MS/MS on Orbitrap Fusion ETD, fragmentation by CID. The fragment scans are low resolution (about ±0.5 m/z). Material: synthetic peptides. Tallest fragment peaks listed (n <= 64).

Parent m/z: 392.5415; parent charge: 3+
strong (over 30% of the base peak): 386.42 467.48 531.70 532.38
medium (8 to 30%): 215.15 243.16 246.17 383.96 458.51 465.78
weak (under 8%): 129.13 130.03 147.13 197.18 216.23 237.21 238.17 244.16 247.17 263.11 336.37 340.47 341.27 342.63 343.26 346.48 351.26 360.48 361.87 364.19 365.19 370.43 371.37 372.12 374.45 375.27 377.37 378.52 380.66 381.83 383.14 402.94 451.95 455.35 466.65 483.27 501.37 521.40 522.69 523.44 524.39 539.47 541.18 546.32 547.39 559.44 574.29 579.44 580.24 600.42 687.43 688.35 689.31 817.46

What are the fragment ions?
y2 +VK: 246.17
y3 +E: 375.27
y6++ +LC(cam)R: 402.94
y7++ +E: 467.48
y8++ +E: 531.70
b7++: 465.78
y1-H2O: 129.13
y7-H2O++: 458.51
a2: 215.15
b2 or b4++: 243.16
precursor-H2O+++: 386.42

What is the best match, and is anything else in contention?
IEELC(cam)REVK
Probability correct: 99%

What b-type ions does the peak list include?
b7.